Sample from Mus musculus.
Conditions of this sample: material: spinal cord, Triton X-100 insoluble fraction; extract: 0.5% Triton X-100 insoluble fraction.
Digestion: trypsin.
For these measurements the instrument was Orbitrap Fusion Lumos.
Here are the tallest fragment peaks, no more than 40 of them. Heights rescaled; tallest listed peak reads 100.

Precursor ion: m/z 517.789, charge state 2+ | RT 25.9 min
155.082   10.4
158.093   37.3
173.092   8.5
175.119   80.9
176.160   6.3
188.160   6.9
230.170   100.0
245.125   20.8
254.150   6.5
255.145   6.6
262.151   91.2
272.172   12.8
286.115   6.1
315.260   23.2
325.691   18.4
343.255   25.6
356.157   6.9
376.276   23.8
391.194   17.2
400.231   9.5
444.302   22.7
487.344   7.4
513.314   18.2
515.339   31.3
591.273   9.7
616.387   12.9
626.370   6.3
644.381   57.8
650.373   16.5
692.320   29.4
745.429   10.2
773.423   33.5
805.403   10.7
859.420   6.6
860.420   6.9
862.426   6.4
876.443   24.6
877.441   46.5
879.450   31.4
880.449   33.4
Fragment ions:
175.119: y(1) +R
262.151: y(2) +S
391.194: y(3) +E
591.273: y(5) +AE
692.320: y(6) +T
343.255: b(1) +(tmt)-I
444.302: b(2) +T
515.339: b(3) +A
644.381: b(4) +E
773.423: b(5) +E
158.093: y(1)-NH3
245.125: y(2)-NH3
626.370: b(4)-H2O
315.260: a(1)
487.344: a(3)
616.387: a(4)
745.429: a(5)
155.082: TA-H2O internal
173.092: TA internal
230.170: whole tag
Candidates:
1) (tmt)-ITAEESR: 99%
Modified residues: a TMT 6/10/11-plex tag on the N-terminus; Molecular formula: C40[13C]4H76N11[15N]O16; Intensity explained: 68%; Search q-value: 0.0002; Protein match: Mechanosensitive cation channel TMEM63A (Tmem63a, Q91YT8); Organism: Mus musculus; Precursor neutral mass: 1033.563 Da